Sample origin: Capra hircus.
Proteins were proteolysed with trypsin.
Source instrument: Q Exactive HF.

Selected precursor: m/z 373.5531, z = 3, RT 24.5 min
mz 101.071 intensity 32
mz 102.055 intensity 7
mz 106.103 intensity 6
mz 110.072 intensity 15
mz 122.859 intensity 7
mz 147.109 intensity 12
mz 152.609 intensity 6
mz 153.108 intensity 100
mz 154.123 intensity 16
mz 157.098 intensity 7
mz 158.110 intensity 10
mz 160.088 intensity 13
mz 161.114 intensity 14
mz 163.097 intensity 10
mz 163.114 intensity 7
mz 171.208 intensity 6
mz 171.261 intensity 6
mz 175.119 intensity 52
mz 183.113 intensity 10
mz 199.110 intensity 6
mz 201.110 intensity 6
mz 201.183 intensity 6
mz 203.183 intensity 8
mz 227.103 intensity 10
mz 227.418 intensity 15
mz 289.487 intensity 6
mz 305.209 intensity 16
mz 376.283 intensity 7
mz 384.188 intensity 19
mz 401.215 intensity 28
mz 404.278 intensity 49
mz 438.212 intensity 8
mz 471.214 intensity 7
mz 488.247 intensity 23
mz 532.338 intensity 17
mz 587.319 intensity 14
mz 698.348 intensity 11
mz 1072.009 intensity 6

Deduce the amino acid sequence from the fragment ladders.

For precursor m/z 373.5531 and charge 3+: neutral mass 1117.637 Da.

From a start of water plus a proton (19.018), the y ions read from the C-terminal end:
y1 175.119: +156.101 = R
y3 401.215: +226.096 = maybe E + P; order not shown
y4 488.247: +87.032 = S
y5 587.319: +99.072 = V
The whole peptide (MH+) lies 531.33 above the last y ion, matching maybe A + R, or L/I + N, or Q + V, after taking off the terminal +304.21; order not shown

b series, N-terminal residue first, counted from a proton (1.007):
b1 404.278: +403.271 = V with the terminal +304.21
b2 532.338: +128.060 = Q

That gives [+304.2054]-VQVS<226.096>R; these steps do not settle the rest.

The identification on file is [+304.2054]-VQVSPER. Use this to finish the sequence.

226.096: PE, 226.095 by calculation
The whole peptide comes to 1117.640 Da, against 1117.637 measured.

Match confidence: 98%
Peaks accounted for: 175.119 [y1]; 401.215 [y3]; 201.110 [y3(2+)]; 488.247 [y4]; 587.319 [y5]; 404.278 [b1]; 532.338 [b2]; 384.188 [y3-17]; 471.214 [y4-17]; 698.348 [y6-17]; 376.283 [a1]; 101.071 [immonium Q]; 102.055 [immonium E]